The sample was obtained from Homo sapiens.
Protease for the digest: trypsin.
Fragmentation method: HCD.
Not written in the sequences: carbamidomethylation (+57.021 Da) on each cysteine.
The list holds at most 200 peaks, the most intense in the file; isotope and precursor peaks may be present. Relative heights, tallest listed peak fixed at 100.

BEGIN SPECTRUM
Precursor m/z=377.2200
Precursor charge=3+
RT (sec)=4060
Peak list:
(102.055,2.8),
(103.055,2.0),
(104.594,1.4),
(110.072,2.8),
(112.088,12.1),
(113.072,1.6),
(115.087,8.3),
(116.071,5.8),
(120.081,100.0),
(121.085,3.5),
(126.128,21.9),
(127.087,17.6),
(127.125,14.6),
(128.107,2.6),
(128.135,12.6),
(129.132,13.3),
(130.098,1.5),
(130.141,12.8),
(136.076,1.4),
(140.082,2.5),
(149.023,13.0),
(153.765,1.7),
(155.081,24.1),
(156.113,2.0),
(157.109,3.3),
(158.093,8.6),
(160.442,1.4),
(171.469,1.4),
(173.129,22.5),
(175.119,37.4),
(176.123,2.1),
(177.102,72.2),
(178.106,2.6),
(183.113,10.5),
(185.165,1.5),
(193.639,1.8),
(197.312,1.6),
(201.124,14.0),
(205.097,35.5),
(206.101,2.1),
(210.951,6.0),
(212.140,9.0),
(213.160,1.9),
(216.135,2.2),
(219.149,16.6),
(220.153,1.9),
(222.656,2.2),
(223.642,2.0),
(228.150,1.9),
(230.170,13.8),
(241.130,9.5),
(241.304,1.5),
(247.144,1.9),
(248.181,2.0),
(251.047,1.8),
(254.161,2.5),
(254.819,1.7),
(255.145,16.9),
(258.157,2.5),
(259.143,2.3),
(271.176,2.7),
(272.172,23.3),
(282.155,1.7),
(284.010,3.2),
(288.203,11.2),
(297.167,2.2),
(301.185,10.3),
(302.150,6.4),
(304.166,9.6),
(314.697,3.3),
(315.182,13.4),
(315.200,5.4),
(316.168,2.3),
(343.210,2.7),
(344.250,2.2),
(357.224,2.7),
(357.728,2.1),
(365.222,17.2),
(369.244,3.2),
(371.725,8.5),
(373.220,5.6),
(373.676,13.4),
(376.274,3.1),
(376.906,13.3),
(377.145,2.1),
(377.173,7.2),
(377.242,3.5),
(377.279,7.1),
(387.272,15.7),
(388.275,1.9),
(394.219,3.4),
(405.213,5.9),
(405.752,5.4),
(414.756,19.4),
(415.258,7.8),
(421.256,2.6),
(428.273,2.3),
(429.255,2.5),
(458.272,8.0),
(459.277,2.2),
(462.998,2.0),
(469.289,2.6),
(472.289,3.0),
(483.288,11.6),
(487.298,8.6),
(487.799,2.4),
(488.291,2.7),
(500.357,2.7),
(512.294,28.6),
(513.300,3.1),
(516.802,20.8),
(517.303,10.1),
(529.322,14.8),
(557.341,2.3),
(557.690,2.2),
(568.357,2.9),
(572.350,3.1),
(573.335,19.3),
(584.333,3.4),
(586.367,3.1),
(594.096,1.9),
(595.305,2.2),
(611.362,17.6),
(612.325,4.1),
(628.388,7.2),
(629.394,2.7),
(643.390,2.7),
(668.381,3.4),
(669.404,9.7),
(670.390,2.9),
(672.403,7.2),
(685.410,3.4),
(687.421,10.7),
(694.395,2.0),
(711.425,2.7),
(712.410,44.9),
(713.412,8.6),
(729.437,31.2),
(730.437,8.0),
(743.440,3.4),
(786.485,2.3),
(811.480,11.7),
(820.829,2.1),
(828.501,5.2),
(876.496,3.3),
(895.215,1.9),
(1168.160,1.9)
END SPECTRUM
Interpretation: PGFVTVTRPR
Reliability: 0.99
Other contenders: none close
Mods: none
Chemical formula: C51H84N16O13
Calculated mass: 1128.6404 Da
Residues whose order the peaks leave open: none
Peak identities: imm. R-NH3 112.088, imm. F 120.081, imm. F M+1 121.085, a2 127.087, b2 155.081, y1-H2O 157.109, y1-NH3 158.093, VT-CO internal 173.129, y1 175.119, y1 M+1 176.123, GF-CO internal 177.102, GF-CO internal M+1 178.106, VT-H2O internal 183.113, VT internal 201.124, GF internal 205.097, GF internal M+1 206.101, FV-CO internal 219.149, FV-CO internal M+1 220.153, FV internal 247.144, y2-H2O 254.161, y2-NH3 255.145, TR internal 258.157, y2 272.172, b3 302.150, GFV internal 304.166, y5++ 314.697, VTR internal 357.224, y6++ 365.222, GFVT internal 405.213, y7-H2O++ 405.752, y7++ 414.756, y7++ M+1 415.258, y3 428.273, TVTR internal 458.272, TVTR internal M+1 459.277, y8++ 488.291, y4-NH3 512.294, y4-NH3 M+1 513.300, y9++ 516.802, y9++ M+1 517.303, y4 529.322, y5-NH3 611.362, y5 628.388, y5 M+1 629.394, y6-H2O 711.425, y6-NH3 712.410, y6-NH3 M+1 713.412, y6 729.437, y6 M+1 730.437, y7-NH3 811.480, y7 828.501